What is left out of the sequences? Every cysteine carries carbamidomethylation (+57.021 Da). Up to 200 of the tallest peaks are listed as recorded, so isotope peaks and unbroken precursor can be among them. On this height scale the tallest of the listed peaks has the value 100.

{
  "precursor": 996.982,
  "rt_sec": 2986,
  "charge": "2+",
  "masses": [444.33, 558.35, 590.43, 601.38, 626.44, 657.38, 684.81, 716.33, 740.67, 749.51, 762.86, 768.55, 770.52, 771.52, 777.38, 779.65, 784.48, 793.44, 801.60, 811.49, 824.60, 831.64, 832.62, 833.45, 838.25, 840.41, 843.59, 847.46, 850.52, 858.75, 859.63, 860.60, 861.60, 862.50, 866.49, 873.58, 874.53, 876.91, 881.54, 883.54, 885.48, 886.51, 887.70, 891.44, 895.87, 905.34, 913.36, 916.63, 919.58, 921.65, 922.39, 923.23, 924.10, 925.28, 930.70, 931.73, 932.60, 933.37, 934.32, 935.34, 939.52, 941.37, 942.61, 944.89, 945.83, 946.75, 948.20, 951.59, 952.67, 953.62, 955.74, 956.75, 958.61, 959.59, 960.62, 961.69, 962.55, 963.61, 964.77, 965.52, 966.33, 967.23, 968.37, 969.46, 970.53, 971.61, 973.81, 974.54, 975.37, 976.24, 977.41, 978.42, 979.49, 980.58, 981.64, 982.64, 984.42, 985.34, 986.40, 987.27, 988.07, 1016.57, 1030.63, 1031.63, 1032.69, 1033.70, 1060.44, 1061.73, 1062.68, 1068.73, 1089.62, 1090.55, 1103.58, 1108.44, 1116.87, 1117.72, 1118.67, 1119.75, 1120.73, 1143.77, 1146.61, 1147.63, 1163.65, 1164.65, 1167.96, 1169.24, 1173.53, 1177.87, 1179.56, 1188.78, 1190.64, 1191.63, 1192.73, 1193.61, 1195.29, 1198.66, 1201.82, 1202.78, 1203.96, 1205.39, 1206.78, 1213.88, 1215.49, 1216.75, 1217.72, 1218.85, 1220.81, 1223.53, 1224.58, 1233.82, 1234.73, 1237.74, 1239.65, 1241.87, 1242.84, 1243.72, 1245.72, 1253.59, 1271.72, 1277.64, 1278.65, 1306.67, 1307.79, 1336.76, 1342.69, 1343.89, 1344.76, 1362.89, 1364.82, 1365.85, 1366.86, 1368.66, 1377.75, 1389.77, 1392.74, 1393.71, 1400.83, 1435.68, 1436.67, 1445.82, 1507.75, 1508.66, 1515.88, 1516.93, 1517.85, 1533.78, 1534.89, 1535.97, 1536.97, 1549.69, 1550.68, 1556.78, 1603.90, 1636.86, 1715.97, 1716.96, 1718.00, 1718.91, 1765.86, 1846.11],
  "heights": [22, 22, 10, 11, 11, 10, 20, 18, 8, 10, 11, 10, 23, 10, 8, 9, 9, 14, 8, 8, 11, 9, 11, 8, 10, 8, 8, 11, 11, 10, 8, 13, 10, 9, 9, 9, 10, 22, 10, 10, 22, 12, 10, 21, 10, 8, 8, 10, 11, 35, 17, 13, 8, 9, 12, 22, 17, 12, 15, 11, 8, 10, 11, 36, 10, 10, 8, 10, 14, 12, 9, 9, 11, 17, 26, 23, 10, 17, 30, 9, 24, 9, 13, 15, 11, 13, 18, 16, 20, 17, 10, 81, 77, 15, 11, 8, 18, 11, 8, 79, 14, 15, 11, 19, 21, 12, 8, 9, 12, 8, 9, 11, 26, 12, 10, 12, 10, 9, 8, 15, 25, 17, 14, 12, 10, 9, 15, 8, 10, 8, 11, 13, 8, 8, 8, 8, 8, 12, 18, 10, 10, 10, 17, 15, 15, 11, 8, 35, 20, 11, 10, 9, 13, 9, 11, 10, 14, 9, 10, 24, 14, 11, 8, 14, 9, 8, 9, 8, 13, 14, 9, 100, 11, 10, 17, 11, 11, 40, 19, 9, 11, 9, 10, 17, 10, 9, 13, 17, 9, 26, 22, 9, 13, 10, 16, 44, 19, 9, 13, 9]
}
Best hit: KVEEDDNFMDLVNPVTK - 99%
Modifications: none | Elemental formula: C86H137N21O31S | Matched intensity: 16% | Bonds covered: 12 of 16 | Residues the ladder does not order: K1-V2, P14-K17
Fragment assignments: 444.33: y4, 558.35: y5, 601.38: b5, 657.38: y6, 716.33: b6, 770.52: y7, 771.52: y7 M+1, 885.48: y8, 886.51: y8 M+1, 1016.57: y9, 1108.44: b9, 1163.65: y10, 1164.65: y10 M+1, 1223.53: b10, 1224.58: b10 M+1, 1277.64: y11, 1278.65: y11 M+1, 1392.74: y12, 1393.71: y12 M+1, 1435.68: b12, 1436.67: b12 M+1, 1507.75: y13, 1508.66: y13 M+1, 1549.69: b13, 1550.68: b13 M+1, 1636.86: y14, 1765.86: y15

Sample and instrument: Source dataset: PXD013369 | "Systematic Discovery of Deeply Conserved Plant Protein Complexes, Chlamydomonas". The sample originates from Chlamydomonas reinhardtii. Conditions of this sample: run type: fraction series; material: whole cells; fraction: 50. Proteolysis: trypsin. Precursor fragmentation: CID. Expect fragment mass errors of up to 0.5 m/z.